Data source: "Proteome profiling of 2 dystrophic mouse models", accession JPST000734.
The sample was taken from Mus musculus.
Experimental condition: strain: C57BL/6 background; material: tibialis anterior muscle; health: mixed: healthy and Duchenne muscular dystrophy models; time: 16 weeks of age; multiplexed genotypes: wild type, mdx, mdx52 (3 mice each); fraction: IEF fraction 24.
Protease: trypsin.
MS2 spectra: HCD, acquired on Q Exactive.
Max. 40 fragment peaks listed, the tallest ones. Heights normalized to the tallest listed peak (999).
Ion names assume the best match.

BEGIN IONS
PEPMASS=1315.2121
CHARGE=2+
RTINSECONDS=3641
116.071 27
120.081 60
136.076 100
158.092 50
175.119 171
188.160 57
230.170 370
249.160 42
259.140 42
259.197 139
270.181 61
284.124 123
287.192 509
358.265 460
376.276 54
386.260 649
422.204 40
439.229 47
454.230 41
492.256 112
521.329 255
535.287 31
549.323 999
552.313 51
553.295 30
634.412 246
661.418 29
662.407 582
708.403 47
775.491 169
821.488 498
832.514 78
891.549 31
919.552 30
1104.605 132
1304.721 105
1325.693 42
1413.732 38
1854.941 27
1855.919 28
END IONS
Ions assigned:
  175.12 y1
  439.23 y3
  552.31 y4
  708.40 y6
  821.49 y7
  1104.61 y10
  1304.72 y12
  287.19 b1
  386.26 b2
  549.32 b3
  662.41 b4
  775.49 b5
  832.51 b6
  919.55 b7
  1325.69 b11
  158.09 y1-NH3
  259.14 y2-NH3
  422.20 y3-NH3
  535.29 y4-NH3
  259.20 a1
  358.27 a2
  521.33 a3
  634.41 a4
  891.55 a7
  270.18 internal-LGV
  284.12 internal-PAD
  454.23 internal-PADLG
  553.30 internal-PADLGV
  120.08 imm(F)
  136.08 imm(Y)
  230.17 cleaved tag
Peptide candidates:
#1 [+229.1629]-GVYIIGSSGFDSIPADLGVLYTR - 0.99
PTMs: a TMT 6/10/11-plex tag on the N-terminus
Chemical formula: C118[13C]4H190N27[15N]O36
Calculated mass: 2628.4002 Da
Matched intensity: 94%
Cleavages seen: 14 of 22
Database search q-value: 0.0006
Protein match: Saccharopine dehydrogenase-like oxidoreductase (Sccpdh, Q8R127)
Order not shown by the fragments: S8-D11, S12-I13, P14-D16, G18-V19, Y21-T22